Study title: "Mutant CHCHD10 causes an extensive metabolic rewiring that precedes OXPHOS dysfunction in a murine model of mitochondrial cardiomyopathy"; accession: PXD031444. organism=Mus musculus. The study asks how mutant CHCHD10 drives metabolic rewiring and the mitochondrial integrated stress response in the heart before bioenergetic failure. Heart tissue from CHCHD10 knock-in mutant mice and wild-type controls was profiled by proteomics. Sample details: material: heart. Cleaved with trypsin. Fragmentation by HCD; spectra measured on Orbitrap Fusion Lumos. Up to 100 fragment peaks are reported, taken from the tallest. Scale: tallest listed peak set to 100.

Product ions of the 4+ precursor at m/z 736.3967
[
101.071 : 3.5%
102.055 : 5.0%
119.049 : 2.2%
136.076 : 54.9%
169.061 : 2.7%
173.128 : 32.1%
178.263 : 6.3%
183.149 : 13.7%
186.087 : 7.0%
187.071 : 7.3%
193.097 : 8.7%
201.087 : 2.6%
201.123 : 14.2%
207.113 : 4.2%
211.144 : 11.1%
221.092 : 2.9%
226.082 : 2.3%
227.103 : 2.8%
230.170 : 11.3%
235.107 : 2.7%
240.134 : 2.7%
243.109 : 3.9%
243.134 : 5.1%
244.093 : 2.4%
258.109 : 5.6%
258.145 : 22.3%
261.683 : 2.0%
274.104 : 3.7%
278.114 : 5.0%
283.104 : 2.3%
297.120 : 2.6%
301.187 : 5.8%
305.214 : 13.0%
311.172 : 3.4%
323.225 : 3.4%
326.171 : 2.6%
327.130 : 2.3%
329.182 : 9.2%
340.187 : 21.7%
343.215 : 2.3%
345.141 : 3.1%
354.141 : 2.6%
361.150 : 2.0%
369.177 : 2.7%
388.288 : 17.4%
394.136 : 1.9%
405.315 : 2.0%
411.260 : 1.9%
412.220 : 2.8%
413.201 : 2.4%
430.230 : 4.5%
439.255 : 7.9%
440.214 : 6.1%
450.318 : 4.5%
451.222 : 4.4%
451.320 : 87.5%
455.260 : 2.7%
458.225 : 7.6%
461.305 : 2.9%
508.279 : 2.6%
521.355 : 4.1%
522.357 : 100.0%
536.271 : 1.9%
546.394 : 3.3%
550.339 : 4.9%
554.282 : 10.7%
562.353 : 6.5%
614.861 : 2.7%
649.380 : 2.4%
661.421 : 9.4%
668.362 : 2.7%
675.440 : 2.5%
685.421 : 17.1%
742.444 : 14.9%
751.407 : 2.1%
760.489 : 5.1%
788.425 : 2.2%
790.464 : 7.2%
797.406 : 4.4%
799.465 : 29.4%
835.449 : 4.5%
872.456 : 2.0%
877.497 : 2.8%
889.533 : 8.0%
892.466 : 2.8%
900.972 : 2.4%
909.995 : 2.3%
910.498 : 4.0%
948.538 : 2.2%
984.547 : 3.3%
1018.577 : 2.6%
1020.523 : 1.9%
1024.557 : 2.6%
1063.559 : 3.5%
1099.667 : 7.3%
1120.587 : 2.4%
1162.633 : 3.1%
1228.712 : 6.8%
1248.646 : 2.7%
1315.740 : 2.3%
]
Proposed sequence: SLGAEPLEVDLK(+304.21)ESGEGQGGYAK(+304.21)
Conf.: 99%
Could also be: none
PTMs: a TMTpro tag on K12 and a TMTpro tag on K23 | Chemical formula: C116[13C]14H210N28[15N]4O44 | Calculated mass: 2941.5530 Da | Precursor error: +1.6 ppm | Matched intensity: 79% | Bond coverage: 13 of 22 | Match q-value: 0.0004 | Source protein: NAD(P) transhydrogenase, mitochondrial (Nnt, Q61941) | Location: 268-290 | Organism: Mus musculus
Peaks accounted for:
| m/z | ion |
|---|---|
| 101.071 | imm(Q) |
| 102.055 | imm(E) |
| 136.076 | imm(Y) |
| 169.061 | internal GE-H2O |
| 173.128 | a2+ |
| 183.149 | internal PL-CO |
| 186.087 | internal GQ |
| 187.071 | internal GE |
| 193.097 | internal GY-CO |
| 201.087 | internal AE |
| 201.123 | b2+ |
| 207.113 | internal YA-CO |
| 211.144 | internal PL |
| 221.092 | internal GY |
| 226.082 | internal GEG-H2O |
| 227.103 | internal EP |
| 235.107 | internal YA |
| 240.134 | b3-H2O+ |
| 243.109 | internal GQG |
| 243.134 | internal LE |
| 244.093 | internal GEG |
| 258.109 | internal GAE |
| 258.145 | b3+ |
| 261.683 | y2++ |
| 274.104 | internal ESG |
| 278.114 | internal GGY |
| 301.187 | a4+ |
| 305.214 | whole tag |
| 311.172 | b4-H2O+ |
| 329.182 | b4+ |
| 340.187 | internal EPL |
| 343.215 | y3++ |
| 430.230 | a5+ |
| 439.255 | internal PLEV |
| 440.214 | b5-H2O+ |
| 451.320 | y1+ |
| 458.225 | b5+ |
| 522.357 | y2+ |
| 546.394 | internal LK(+304.21) |
| 554.282 | internal PLEVD |
| 562.353 | internal K(+304.21)E |
| 649.380 | internal K(+304.21)ES |
| 661.421 | internal DLK(+304.21) |
| 668.362 | b7+ |
| 675.440 | internal LK(+304.21)E |
| 685.421 | y3+ |
| 742.444 | y4+ |
| 760.489 | internal VDLK(+304.21) |
| 790.464 | internal DLK(+304.21)E |
| 797.406 | b8+ |
| 799.465 | y5+ |
| 909.995 | y12++ |
| 910.498 | y6-NH3+ |
| 984.547 | y7+ |
| 1063.559 | b18-H2O++ |